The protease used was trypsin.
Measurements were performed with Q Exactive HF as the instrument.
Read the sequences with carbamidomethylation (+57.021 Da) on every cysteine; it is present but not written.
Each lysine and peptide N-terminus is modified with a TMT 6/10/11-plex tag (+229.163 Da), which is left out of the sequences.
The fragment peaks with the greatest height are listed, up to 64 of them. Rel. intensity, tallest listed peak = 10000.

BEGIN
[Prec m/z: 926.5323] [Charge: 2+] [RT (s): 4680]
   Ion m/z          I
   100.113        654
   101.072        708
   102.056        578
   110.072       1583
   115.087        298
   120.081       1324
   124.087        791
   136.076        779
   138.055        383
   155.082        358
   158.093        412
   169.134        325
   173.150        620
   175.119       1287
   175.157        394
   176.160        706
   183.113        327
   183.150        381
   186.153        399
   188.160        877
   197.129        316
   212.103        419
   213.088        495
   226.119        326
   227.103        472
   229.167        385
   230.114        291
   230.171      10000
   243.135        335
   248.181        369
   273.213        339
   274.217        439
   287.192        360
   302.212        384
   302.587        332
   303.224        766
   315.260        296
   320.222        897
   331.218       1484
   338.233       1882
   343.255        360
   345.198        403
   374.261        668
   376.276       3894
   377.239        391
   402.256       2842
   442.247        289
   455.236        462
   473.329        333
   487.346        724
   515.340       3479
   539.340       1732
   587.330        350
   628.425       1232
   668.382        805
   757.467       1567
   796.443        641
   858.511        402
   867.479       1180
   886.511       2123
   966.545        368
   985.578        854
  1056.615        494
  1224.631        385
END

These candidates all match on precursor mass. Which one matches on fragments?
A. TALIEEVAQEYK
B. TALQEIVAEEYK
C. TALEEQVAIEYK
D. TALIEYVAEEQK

The answer is A. Counting the matched b and y ions gives 15 for A, 6 for B, 6 for C and 7 for D.

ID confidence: 99%
Peak identities: 101.072 imm(Q), 102.056 imm(E), 136.076 imm(Y), 230.171 whole tag, 243.135 internal IE, 303.224 a1, 331.218 b1, 374.261 a2, 376.276 y1, 402.256 b2, 487.346 a3, 515.340 b3, 539.340 y2, 628.425 b4, 668.382 y3, 757.467 b5, 796.443 y4, 858.511 a6, 867.479 y5, 886.511 b6, 966.545 y6, 985.578 b7, 1056.615 b8, 1224.631 y8